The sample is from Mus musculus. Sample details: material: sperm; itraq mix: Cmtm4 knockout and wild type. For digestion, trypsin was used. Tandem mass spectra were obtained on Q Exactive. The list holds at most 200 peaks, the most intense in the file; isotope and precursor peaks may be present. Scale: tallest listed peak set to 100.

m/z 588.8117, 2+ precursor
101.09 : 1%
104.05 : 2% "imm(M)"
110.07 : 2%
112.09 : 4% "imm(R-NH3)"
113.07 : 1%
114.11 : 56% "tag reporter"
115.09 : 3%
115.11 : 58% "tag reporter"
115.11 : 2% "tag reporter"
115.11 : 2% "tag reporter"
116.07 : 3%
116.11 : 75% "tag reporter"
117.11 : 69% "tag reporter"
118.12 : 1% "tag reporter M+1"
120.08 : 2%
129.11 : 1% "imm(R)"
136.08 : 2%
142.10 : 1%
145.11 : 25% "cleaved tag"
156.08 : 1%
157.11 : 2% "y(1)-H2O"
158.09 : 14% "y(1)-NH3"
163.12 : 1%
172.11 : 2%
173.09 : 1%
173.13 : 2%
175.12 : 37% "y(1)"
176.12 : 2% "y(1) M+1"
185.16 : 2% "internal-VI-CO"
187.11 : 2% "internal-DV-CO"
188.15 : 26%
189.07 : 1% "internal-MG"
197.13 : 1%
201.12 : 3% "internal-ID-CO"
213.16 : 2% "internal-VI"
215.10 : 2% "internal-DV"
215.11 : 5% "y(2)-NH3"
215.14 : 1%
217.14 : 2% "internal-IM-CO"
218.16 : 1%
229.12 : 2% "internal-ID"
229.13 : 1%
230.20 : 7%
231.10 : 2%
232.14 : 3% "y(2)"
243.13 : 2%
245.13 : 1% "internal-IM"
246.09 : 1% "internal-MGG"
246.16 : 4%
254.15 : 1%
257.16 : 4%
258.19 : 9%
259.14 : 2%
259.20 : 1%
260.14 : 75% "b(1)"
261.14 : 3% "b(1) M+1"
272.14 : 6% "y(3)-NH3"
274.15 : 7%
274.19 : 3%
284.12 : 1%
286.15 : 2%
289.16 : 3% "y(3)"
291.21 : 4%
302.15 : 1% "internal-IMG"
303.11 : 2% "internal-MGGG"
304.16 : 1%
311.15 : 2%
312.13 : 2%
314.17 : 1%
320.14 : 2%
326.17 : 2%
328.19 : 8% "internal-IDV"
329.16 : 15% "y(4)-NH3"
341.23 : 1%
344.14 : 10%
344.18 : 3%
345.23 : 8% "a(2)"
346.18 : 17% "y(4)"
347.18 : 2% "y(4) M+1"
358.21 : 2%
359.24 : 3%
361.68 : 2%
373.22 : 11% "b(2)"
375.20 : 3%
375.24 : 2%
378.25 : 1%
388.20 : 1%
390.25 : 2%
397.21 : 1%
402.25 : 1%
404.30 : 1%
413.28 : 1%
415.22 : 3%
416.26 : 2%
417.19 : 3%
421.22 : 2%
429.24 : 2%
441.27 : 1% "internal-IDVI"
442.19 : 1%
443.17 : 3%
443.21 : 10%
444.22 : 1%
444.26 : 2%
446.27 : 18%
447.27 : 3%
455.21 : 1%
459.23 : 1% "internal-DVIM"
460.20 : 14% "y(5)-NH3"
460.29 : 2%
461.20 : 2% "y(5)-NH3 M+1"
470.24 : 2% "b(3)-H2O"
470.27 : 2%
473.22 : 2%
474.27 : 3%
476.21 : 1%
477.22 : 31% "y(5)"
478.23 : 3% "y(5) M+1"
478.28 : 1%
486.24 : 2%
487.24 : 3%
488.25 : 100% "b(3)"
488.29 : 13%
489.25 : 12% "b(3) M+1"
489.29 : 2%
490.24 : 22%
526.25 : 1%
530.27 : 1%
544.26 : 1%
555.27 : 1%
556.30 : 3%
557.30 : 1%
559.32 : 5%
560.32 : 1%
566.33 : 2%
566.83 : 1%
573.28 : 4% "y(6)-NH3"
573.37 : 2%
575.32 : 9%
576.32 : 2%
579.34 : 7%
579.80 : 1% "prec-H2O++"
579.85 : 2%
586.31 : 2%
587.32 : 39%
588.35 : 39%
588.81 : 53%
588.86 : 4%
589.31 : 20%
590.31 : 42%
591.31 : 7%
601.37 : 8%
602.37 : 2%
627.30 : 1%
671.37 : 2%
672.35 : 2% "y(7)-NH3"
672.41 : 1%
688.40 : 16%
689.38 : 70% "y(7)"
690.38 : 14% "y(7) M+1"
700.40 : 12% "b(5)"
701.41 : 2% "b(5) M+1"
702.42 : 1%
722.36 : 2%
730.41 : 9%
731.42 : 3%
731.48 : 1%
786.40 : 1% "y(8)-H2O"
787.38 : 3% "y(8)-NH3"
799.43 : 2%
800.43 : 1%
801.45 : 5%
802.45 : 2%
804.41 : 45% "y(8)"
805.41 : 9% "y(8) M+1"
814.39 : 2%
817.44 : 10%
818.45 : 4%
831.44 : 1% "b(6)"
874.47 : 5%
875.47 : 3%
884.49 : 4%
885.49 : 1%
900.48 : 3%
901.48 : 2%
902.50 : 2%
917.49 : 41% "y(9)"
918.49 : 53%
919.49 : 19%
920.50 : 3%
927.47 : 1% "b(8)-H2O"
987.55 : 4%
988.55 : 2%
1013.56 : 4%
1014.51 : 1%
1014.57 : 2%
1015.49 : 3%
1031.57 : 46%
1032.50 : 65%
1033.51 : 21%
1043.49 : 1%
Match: [+144.1021]-DIDVIMGGGR
Chance of being right: 99%
PTMs: an iTRAQ 4-plex tag on the N-terminus | Molecular formula: C46[13C]3H85N14[15N]O16S | Mass error: -0.2 ppm | Share of listed intensity explained: 53% | Bond coverage: 8 of 9 | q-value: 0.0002 | Order not fixed by the main ion series: V4-I5